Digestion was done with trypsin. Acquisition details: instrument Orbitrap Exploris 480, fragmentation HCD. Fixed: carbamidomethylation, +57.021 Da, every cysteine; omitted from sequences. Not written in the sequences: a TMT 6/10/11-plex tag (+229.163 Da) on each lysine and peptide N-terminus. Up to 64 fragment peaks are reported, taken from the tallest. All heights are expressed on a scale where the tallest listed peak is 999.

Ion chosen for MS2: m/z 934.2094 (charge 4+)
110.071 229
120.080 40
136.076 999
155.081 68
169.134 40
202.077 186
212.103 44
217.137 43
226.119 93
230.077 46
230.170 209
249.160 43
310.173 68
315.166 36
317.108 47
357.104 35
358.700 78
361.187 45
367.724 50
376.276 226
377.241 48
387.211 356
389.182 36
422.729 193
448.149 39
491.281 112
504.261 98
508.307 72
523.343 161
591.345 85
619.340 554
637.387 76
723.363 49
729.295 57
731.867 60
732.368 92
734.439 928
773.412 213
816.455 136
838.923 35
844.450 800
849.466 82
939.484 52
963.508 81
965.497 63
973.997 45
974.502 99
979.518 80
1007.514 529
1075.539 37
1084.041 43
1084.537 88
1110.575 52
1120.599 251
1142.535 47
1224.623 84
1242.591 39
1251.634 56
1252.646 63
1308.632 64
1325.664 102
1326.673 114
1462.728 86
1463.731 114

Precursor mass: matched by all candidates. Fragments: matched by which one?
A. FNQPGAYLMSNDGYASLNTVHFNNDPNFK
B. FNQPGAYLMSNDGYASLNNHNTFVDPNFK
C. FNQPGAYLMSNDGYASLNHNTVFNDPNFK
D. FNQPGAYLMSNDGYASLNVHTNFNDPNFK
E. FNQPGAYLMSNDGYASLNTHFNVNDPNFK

Answer: D
Per candidate, the matched b and y ions number 18 for A, 16 for B, 18 for C, 22 for D and 17 for E.

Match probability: 99%
Matched peaks: 110.071 -> imm. H, 120.080 -> imm. F, 136.076 -> imm. Y, 155.081 -> int. PG, 212.103 -> int. PN, 226.119 -> int. QP, 230.077 -> int. ND, 230.170 -> cleaved tag, 315.166 -> int. SLN, 317.108 -> int. SND, 367.724 -> y(4)++, 376.276 -> y(1), 377.241 -> b(1), 389.182 -> int. PGAY, 448.149 -> int. MSND, 491.281 -> b(2), 523.343 -> y(2), 591.345 -> a(3), 619.340 -> b(3), 637.387 -> y(3), 731.867 -> y(10)++, 732.368 -> y(10)++ isotope, 734.439 -> y(4), 773.412 -> b(5), 816.455 -> a(6), 844.450 -> b(6), 849.466 -> y(5), 963.508 -> y(6), 973.997 -> y(15)++, 974.502 -> y(15)++ isotope, 979.518 -> a(7), 1007.514 -> b(7), 1084.041 -> y(17)++, 1084.537 -> y(17)++ isotope, 1110.575 -> y(7), 1120.599 -> b(8), 1224.623 -> y(8), 1251.634 -> b(9), 1252.646 -> b(9) isotope, 1308.632 -> y(9)-NH3, 1325.664 -> y(9), 1326.673 -> y(9) isotope, 1462.728 -> y(10), 1463.731 -> y(10) isotope